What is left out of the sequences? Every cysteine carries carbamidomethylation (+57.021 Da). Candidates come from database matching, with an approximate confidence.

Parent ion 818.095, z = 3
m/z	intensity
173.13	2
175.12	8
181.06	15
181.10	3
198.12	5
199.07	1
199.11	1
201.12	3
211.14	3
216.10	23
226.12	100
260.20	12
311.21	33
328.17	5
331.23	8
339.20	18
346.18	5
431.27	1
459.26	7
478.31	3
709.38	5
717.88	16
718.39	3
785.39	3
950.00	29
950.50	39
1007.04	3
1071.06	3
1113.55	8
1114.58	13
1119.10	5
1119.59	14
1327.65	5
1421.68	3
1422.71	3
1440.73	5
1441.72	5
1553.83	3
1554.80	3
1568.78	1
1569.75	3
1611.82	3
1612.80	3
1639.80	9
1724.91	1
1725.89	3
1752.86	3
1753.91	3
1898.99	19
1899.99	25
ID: SQPGALPTFLLVDRGDCFFALK [very likely]
Mods: only the fixed ones
Formula: C113H174N28O31S
Calculated monoisotopic mass: 2451.2621 Da
Bonds covered: 10 of 21
Interpreted peaks: b2-NH3 199.07, b2 216.10, internal PGA 226.12, y2 260.20, internal PTF-H2O 328.17, y3 331.23, internal PGAL 339.20, internal PTF 346.18, internal LPTF 459.26, y4 478.31, y6 785.39, y16++ 950.00, y16++ iso1 950.50, y9 1113.55, y20++ 1119.10, y11 1327.65, y12-H2O 1422.71, y12 1440.73, y13 1553.83, y16 1898.99, y16 iso1 1899.99

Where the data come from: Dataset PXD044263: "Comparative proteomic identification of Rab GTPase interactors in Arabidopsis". Organism: Arabidopsis thaliana. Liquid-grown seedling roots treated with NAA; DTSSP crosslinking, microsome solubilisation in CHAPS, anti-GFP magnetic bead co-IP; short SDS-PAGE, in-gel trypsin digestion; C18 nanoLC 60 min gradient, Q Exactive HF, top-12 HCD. The sample: strain: Col-0; material: roots; treatment: naphthyl acetic acid; dose: 5 µM; time: 3 days after treatment (17 days growth); medium: 0.3x Murashige and Skoog, 1% sucrose, liquid; extract: anti-GFP co-immunoprecipitation of crosslinked microsomes. Proteins were cut into peptides with trypsin.